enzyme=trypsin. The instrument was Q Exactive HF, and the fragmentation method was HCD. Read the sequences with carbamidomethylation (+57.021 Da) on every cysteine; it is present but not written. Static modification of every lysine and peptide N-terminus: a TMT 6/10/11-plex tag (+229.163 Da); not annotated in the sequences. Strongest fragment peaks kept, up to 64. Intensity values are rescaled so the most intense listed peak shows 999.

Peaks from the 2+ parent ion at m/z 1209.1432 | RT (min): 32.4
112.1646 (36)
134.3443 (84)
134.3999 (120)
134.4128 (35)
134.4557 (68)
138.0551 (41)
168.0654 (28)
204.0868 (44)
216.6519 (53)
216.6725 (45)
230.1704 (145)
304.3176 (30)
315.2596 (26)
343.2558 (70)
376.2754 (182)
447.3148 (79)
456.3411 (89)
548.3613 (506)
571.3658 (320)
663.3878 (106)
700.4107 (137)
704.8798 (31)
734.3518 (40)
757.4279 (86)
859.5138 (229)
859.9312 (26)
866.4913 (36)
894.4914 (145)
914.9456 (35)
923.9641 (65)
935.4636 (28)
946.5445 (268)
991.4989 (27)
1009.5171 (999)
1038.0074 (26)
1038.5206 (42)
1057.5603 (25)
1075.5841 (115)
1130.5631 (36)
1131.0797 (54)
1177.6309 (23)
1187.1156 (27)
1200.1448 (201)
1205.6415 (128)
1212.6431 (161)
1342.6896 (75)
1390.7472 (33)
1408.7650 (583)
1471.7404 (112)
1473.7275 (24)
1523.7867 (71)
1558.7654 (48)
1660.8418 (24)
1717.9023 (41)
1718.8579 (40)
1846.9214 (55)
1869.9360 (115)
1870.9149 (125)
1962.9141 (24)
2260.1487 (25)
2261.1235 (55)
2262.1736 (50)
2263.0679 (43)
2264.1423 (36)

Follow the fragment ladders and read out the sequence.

Neutral mass 2416.272 Da (precursor m/z 1209.1432, 2+).

With water plus a proton (19.018) as the starting point, the y ladder from the C-terminus reads:
y1 376.2754: +357.2576 = K(+229.16)
y2 447.3148: +71.0394 = A
y3 548.3613: +101.0465 = T
y4 663.3878: +115.0265 = D
y6 859.5138: +196.1260 = perhaps P + V (order unknown)
y7 946.5445: +87.0307 = S
y8 1075.5841: +129.0396 = E
y9 1212.6431: +137.0590 = H
y11 1408.7650: +196.1219 = perhaps P + V (order unknown)
y12 1523.7867: +115.0217 = D
y13 1660.8418: +137.0551 = H
y(n) 1846.9214: +186.0796 = perhaps W, or A + D, or E + G (order unknown)
Between the last y ion and the whole peptide (MH+): 570.36 = a stretch of undetermined residues

Beginning at a proton (1.007), read the b ions from the N-terminus:
b1 343.2558: +342.2485 = L/I with the terminal +229.16
b2 456.3411: +113.0853 = L/I
b3 571.3658: +115.0247 = D
b4 700.4107: +129.0449 = E
b5 757.4279: +57.0172 = G
b6 894.4914: +137.0635 = H
b7 1009.5171: +115.0257 = D
b9 1205.6415: +196.1244 = perhaps P + V (order unknown)
b10 1342.6896: +137.0481 = H
b11 1471.7404: +129.0508 = E
b12 1558.7654: +87.0250 = S

Sequence with mass gaps: LLDEGHD[gap 196.1244]HES[gap 196.1260]DTAK. Any L could be I.

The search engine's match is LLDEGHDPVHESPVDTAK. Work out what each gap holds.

- PV: calculated 196.121, observed 196.1244
- PV: calculated 196.121, observed 196.1260
Peptide mass: 2416.264 Da (calculated).

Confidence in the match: 0.99
Peaks accounted for: 376.2754 is y1 +K | 447.3148 is y2 +A | 548.3613 is y3 +T | 663.3878 is y4 +D | 859.5138 is y6 +PV | 946.5445 is y7 +S | 1075.5841 is y8 +E | 1212.6431 is y9 +H | 1408.7650 is y11 +PV | 704.8798 is y11(2+) | 1523.7867 is y12 +D | 1660.8418 is y13 +H | 1717.9023 is y14 +G | 1846.9214 is y15 +E | 923.9641 is y15(2+) | 1038.0074 is y17(2+) +LD | 343.2558 is b1 +L | 456.3411 is b2 +L | 571.3658 is b3 +D | 700.4107 is b4 +E | 757.4279 is b5 +G | 894.4914 is b6 +H | 1009.5171 is b7 +D | 1205.6415 is b9 +PV | 1342.6896 is b10 +H | 1471.7404 is b11 +E | 1558.7654 is b12 +S | 1869.9360 is b15 +PVD | 935.4636 is b15(2+) | 1057.5603 is y8-H2O | 1390.7472 is y11-H2O | 914.9456 is y15-H2O(2+) | 991.4989 is b7-H2O | 315.2596 is a1 | 866.4913 is a6 | 1200.1448 is p-H2O(2+) | 230.1704 is whole tag